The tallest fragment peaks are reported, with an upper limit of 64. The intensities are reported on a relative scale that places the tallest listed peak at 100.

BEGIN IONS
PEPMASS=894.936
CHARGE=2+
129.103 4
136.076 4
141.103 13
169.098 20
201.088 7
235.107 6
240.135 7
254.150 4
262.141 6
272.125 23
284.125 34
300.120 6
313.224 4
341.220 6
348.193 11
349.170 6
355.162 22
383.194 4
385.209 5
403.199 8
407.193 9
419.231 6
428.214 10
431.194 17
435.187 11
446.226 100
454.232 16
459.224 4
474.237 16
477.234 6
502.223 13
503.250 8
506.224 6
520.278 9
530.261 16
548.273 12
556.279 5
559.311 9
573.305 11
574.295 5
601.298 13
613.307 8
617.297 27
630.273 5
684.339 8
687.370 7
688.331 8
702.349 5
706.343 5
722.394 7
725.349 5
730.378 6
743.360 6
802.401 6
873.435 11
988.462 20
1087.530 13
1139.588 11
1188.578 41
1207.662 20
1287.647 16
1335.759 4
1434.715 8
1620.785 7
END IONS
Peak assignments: y1-H2O 129.103 | a2 141.103 | b2 169.098 | b3 240.135 | y2 262.141 | int PAD 284.125 | int PSD 300.120 | int FVT 348.193 | y3 349.170 | b4 355.162 | y4-H2O 428.214 | int PADF 431.194 | y4 446.226 | int DQIP 454.232 | int PADFV 530.261 | y5 559.311 | a6 573.305 | b6 601.298 | b7-H2O 684.339 | y6 687.370 | b7 702.349 | y7 802.401 | y8 873.435 | y9 988.462 | y10 1087.530 | y11 1188.578 | y12 1287.647 | y13 1434.715 | y15 1620.785
Leading candidate: APADFVTVDADQIPSDK
Est. probability: 99%
Competing matches: none
Modified residues: none
Calculated mass: 1787.8578 Da
Intensity explained: 61%
Bonds covered: 14 of 16
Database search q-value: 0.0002
Neutral mass: 1787.857 Da

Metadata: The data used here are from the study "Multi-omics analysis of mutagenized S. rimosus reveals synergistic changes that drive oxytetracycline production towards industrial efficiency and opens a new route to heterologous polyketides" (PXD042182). The sample under study is from Streptomyces rimosus subsp. rimosus. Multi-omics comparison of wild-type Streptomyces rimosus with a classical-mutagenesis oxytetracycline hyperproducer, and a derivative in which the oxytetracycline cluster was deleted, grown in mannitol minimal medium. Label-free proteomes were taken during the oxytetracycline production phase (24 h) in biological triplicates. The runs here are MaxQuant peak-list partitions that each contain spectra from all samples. Experimental condition: material: cells. Digested with trypsin. Instrument for these spectra: Q Exactive HF. Processing: isotope clusters collapsed and converted to charge 1; other peaks left as measured.